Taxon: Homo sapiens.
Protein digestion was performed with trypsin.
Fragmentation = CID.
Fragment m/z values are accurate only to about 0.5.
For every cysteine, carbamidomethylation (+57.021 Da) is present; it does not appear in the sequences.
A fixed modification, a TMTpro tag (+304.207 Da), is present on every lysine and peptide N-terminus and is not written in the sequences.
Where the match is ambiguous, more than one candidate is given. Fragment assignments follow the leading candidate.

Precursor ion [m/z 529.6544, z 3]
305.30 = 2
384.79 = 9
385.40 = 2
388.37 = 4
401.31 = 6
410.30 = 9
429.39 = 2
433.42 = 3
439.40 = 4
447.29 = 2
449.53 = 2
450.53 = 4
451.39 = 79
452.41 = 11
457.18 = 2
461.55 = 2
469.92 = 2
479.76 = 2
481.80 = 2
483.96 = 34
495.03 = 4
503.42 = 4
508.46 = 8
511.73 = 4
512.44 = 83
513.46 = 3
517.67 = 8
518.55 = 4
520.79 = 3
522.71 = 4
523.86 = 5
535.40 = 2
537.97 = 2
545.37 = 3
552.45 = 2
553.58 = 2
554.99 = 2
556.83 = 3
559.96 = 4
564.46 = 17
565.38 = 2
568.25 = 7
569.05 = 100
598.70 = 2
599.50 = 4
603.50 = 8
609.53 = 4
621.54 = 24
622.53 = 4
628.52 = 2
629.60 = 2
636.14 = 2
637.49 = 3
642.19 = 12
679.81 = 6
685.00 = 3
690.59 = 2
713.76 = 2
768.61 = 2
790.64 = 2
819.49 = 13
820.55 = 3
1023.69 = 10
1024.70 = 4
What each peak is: y1+ +K 451.39, y2+ +L 564.46, y3+ +G 621.54, y4+ +F 768.61, y4++ 384.79, y5++ +E 449.53, b3+ +QVA 603.50, b4+ +S 690.59, b5+ +E 819.49, b5++ 410.30, b6++ +F 483.96, b7+ +G 1023.69, b7++ 512.44, b8++ +L 569.05, y1+ isotope 452.41, y2+ isotope 565.38, y3+ isotope 622.53, b5+ isotope 820.55, b7+ isotope 1024.70
Top hit: QVASEFGLK
Estimated confidence: 99%
Next best: nothing close
Theoretical neutral mass: 1585.9325 Da; Mass error: +5.6 ppm; Intensity explained: 73%; Source protein: Cystathionine gamma-lyase (CTH, P32929); Protein positions: 123-131; Organism: Homo sapiens; Neutral mass: 1585.941 Da; Residues the ladder does not order: Q1-A3